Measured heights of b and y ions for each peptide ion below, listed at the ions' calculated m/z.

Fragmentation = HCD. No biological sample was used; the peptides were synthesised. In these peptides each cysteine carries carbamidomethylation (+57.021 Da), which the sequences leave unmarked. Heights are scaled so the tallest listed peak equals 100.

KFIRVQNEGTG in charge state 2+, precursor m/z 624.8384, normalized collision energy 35
177.087 [100] [y2]
234.108 [18] [y3]
276.171 [24] [b2]
363.151 [8] [y4]
386.745 [13] [b6^2]
389.255 [11] [b3]
443.767 [26] [b7^2]
477.194 [8] [y5]
508.288 [63] [b8^2]
536.799 [71] [b9^2]
545.356 [37] [b4]
560.791 [3] [y10^2]
587.322 [32] [b10^2]
605.253 [5] [y6]
644.424 [21] [b5]
772.483 [53] [b6]
860.422 [26] [y8]
886.526 [39] [b7]
973.506 [61] [y9]
1015.568 [34] [b8]
1072.590 [47] [b9]
1120.575 [61] [y10]

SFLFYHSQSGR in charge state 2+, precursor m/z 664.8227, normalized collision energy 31
175.119 [14] [y1]
232.140 [4] [y2]
235.108 [100] [b2]
319.172 [9] [y3]
336.165 [27] [y6^2]
348.192 [72] [b3]
417.696 [23] [y7^2]
447.231 [12] [y4]
491.230 [41] [y8^2]
495.260 [14] [b4]
534.263 [68] [y5]
547.773 [48] [y9^2]
621.307 [9] [y10^2]
658.324 [3] [b5]
671.322 [100] [y6]
795.382 [5] [b6]
834.385 [98] [y7]
882.414 [2] [b7]
981.454 [75] [y8]
1010.473 [1] [b8]
1094.538 [27] [y9]

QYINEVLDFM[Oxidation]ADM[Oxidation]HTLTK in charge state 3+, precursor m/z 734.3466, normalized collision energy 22
292.129 [14] [b2]
613.781 [14] [y10^2]
671.294 [29] [y11^2]
727.836 [86] [y12^2]
777.371 [67] [y13^2]
841.892 [38] [y14^2]
898.913 [100] [y15^2]
932.451 [5] [y8]
955.455 [62] [y16^2]
1036.987 [10] [y17^2]